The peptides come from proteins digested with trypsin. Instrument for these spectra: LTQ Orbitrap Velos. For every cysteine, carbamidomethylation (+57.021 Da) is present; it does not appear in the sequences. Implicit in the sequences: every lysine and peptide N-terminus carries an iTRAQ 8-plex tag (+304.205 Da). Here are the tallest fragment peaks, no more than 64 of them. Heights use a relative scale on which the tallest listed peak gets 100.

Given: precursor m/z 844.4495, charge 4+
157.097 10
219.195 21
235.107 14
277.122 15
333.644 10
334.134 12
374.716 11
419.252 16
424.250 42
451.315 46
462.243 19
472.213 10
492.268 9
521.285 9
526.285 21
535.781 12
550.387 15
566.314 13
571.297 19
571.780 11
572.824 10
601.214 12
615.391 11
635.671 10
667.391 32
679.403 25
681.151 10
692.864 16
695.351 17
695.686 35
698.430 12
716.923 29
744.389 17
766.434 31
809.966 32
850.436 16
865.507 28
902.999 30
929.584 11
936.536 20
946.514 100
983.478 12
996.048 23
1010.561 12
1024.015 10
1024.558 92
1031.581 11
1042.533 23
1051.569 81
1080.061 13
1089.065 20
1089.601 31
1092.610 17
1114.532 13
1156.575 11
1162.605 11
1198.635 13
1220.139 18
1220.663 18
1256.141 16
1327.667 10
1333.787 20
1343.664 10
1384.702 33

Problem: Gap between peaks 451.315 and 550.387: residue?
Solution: Measured gap 99.072 versus residue mass 99.068: a match to valine (V).

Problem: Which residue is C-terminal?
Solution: Residue: lysine (K).

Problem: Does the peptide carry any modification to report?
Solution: No, nothing to report.

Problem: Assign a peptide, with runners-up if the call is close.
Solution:
* NFLSVADFEGVSDAWVLQYEHLVK (99%)

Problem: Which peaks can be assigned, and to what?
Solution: y1 = 451.315, y2 = 550.387, y5 = 929.584, y8 = 1333.787, y8^2 = 667.391, y9^2 = 716.923, y10^2 = 809.966, y12^2 = 902.999, y13^2 = 946.514, y14^2 = 996.048, y15^2 = 1024.558, y16^2 = 1089.065, y17^2 = 1162.605, y18^2 = 1220.139, b1 = 419.252, b2 = 566.314, b3 = 679.403, b4 = 766.434, b5 = 865.507, b6 = 936.536, b7 = 1051.569, b8 = 1198.635, b9 = 1327.667, b10 = 1384.702, y16-H2O^2 = 1080.061, int(GV) = 157.097

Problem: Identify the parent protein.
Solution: Uncharacterized protein (PHATRDRAFT_48263, B7G6J3), residues 274 to 297.

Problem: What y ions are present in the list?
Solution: y1, y2, y5, y8, y9, y10, y12, y13, y14, y15, y16, y17 and y18.

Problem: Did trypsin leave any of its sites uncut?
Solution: Count: 0.